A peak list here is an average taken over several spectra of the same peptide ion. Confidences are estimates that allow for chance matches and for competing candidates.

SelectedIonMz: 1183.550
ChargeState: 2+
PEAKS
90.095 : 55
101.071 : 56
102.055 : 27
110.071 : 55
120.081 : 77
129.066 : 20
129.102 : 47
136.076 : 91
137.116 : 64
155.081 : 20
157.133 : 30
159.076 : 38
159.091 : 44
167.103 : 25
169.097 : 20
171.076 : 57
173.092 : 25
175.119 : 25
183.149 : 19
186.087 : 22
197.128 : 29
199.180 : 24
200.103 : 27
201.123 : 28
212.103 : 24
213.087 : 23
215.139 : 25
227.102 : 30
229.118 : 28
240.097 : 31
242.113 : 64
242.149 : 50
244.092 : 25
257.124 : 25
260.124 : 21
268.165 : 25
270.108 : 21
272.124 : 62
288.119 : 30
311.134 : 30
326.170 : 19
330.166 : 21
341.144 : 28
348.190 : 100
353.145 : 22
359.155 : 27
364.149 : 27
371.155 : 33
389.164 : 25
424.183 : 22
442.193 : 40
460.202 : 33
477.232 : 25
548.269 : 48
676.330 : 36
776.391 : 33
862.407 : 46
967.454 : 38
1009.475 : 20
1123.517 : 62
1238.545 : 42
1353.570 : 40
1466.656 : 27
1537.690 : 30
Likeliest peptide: TSAEALQQAIDDNFWQAEYR(+10.01) (secure, 99%)
Elemental formula: C97[13C]6H150N24[15N]4O36 | Calculated monoisotopic mass: 2365.0850 Da | Intensity explained: 62% | Bond coverage: 14 of 19 | From protein: NAD-dependent malic enzyme (maeA, P26616) | Protein's organism: Escherichia coli | Order not fixed by the main ion series: T1-A3, L6-Q8, Y19-R20
Fragment assignments:
348.19,y2+
477.23,y3+
548.27,y4+
676.33,y5+
862.41,y6+
1009.48,y7+
1123.52,y8+
1238.55,y9+
1353.57,y10+
1466.66,y11+
1537.69,y12+
260.12,b3+
389.16,b4+
460.20,b5+
171.08,b2-H2O+
242.11,b3-H2O+
371.16,b4-H2O+
442.19,b5-H2O+
159.08,internal SA
200.10,internal QA
201.12,internal ID-CO
229.12,internal ID
242.15,internal LQ
257.12,internal QQ
270.11,internal SAE-H2O
272.12,internal AEA
288.12,internal SAE
359.16,internal SAEA
364.15,internal AEY
101.07,imm. Q
102.06,imm. E
120.08,imm. F
136.08,imm. Y
159.09,imm. W

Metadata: The material is from Escherichia coli. Fragmentation technique: HCD.